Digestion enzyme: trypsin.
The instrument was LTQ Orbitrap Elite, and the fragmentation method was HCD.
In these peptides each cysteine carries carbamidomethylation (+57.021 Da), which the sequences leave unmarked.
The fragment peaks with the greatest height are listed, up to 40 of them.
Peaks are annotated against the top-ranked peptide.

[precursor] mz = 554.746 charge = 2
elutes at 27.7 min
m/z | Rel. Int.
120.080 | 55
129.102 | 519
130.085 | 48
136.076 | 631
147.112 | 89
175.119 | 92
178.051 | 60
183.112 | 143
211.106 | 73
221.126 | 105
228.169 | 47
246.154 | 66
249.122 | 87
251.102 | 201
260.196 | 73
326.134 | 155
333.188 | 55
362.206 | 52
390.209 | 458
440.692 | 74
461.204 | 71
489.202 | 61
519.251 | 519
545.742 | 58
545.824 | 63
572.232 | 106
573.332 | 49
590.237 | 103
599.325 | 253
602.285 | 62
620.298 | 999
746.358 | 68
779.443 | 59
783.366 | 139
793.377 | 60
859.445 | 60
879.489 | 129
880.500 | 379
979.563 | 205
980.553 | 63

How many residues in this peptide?
Its length is 10 residues.

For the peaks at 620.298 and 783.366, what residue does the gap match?
The spacing comes out at 163.068. That corresponds to tyrosine (Y), residue mass 163.063.

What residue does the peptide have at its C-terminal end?
R = arginine.

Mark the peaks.
y1 = 175.119, y2 = 246.154, y3 = 333.188, y4 = 390.209, y5 = 519.251, y6 = 620.298, y7 = 783.366, b2 = 211.106, b3 = 326.134, b4 = 489.202, b5 = 590.237, y6-18 = 602.285, y8-18^2+ = 440.692, b5-18 = 572.232, a2 = 183.112, a4 = 461.204, precursor-18^2+ = 545.742, Y immonium = 136.076

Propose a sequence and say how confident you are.
[Gln->pyro-Glu]-QVDYTEGSAR
Confidence: high

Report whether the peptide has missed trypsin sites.
None were missed.

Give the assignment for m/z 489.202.
m/z 489.202 represents b4, namely the first 4 residues (QVDY), charge 1+.

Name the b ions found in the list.
b2, b3, b4 and b5.

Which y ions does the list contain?
y1, y2, y3, y4, y5, y6 and y7.